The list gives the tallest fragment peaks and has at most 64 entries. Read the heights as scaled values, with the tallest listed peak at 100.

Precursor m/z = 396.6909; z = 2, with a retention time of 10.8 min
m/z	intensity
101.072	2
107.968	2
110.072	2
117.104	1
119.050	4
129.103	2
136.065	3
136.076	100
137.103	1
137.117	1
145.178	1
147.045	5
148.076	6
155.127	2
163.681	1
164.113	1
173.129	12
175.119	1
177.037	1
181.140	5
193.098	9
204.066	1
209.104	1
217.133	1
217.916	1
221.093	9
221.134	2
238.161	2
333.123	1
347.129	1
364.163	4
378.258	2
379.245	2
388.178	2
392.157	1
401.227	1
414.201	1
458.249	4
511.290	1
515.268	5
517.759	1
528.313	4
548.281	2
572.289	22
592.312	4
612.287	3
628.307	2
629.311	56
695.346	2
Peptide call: YGGGGYGR[+6.0201] (high)
Modified residues: a heavy SILAC label on R8
Elemental formula: C28[13C]6H47N11O11
Intensity explained: 75%
Residues whose order the peaks leave open: none
Assigned peaks:
136.076  immonium Y
164.113  y1-17
181.140  y1
193.098  a2
221.093  b2
221.134  y2-17
238.161  y2
364.163  a5
388.178  parent-17(2+)
392.157  b5
401.227  y3
458.249  y4
515.268  y5
572.289  y6
612.287  y7-17
629.311  y7

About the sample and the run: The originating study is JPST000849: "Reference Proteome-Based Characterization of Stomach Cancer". Sample organism: Homo sapiens. The peptides come from proteins digested with trypsin. Data were collected with HCD fragmentation on Q Exactive.